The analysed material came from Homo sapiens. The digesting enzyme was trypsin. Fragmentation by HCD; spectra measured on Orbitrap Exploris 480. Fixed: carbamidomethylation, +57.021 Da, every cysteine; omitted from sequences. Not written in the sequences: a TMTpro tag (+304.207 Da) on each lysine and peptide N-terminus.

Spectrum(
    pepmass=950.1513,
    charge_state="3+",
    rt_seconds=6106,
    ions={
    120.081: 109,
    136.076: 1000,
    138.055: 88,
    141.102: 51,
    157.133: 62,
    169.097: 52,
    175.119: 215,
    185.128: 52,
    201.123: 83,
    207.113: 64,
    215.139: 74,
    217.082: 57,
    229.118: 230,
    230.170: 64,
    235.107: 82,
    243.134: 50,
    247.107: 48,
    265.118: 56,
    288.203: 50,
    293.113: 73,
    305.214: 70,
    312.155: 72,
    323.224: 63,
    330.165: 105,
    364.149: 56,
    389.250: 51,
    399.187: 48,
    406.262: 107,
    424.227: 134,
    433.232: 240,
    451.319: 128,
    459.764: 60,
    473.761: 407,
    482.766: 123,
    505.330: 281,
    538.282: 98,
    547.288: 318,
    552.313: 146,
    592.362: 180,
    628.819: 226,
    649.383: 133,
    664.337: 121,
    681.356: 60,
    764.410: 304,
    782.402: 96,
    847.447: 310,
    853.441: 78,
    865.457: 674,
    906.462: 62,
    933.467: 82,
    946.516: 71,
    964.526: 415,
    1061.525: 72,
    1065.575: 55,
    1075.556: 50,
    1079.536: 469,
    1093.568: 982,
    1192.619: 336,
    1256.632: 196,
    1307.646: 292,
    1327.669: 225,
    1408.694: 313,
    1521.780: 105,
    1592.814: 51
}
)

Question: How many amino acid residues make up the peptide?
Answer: It contains 23 residues.

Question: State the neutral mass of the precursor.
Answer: It is 2847.432 Da, since (m/z − 1.00728) × 3 gives that value.

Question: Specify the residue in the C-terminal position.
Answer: Arginine (R).

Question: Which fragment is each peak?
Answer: 175.119 = y1 +R | 288.203 = y2 +L | 389.250 = y3 +T | 552.313 = y4 +Y | 681.356 = y5 +E | 782.402 = y6 +T | 853.441 = y7 +A | 1079.536 = y9 +EP | 1192.619 = y10 +L | 1307.646 = y11 +D | 1408.694 = y12 +T | 1521.780 = y13 +L | 1592.814 = y14 +A | 406.262 = b1 +T | 505.330 = b2 +V | 592.362 = b3 +S | 649.383 = b4 +G | 764.410 = b5 +N(+0.98) | 865.457 = b6 +T | 964.526 = b7 +V | 1093.568 = b8 +E | 1256.632 = b9 +Y | 1327.669 = b10 +A | 933.467 = y8-NH3 | 1061.525 = y9-H2O | 847.447 = b6-H2O | 946.516 = b7-H2O | 1075.556 = b8-H2O | 1065.575 = a8 | 141.102 = internal PA-CO | 157.133 = internal AL-CO | 169.097 = internal PA | 185.128 = internal AL | 201.123 = internal TV | 207.113 = internal YA-CO | 215.139 = internal LT | 217.082 = internal N(+0.98)T | 229.118 = internal VE | 235.107 = internal YA | 243.134 = internal LE | 247.107 = internal YT-H2O | 265.118 = internal YT | 293.113 = internal EY | 312.155 = internal TVE-H2O | 330.165 = internal TVE | 364.149 = internal EYA | 399.187 = internal EPAT | 136.076 = Imm-Y | 305.214 = intact tag

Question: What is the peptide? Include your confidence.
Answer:
1. TVSGN(+0.98)TVEYALTDLEPATEYTLR (prob. 0.99)

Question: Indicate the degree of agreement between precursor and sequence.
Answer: Calculated m/z: 950.1523; error: -1.0 ppm.

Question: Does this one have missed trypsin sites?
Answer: No.